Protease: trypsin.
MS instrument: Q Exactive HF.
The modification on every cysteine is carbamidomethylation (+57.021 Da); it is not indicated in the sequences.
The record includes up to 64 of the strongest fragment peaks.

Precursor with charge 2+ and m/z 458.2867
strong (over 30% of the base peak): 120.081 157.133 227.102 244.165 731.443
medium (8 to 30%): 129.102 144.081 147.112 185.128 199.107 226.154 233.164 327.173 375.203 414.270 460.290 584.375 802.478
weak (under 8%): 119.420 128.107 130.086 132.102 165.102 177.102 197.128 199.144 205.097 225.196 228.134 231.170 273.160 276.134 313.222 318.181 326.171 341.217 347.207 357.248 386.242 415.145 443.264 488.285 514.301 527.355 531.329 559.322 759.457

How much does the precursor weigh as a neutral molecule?
Take the m/z, subtract 1.00728, multiply what remains by 2, and you get 914.559 Da.

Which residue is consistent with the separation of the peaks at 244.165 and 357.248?
Measured gap 113.083 versus residue mass 113.084: a match to leucine or isoleucine (L/I).

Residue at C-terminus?
K, lysine.

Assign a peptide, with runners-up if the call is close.
1) LAFGLGLPK (near certain, 99%)

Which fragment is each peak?
y1	147.112
y2	244.165
y3	357.248
y4	414.270
y5	527.355
y6	584.375
y7	731.443
y8	802.478
b2	185.128
b6	559.322
y1-H2O	129.102
y1-NH3	130.086
y2-H2O	226.154
a2	157.133
a6	531.329
int. FG-CO	177.102
int. FG	205.097
int. GLG	228.134
int. AFG	276.134
int. FGL	318.181
int. GLGL	341.217
int. FGLG	375.203
immonium F	120.081

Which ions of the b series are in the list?
b2 and b6.

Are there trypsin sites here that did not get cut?
Missed cleavages: none.

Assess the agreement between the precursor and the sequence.
The calculated value is m/z 458.2867, and the resulting error is -0.1 ppm.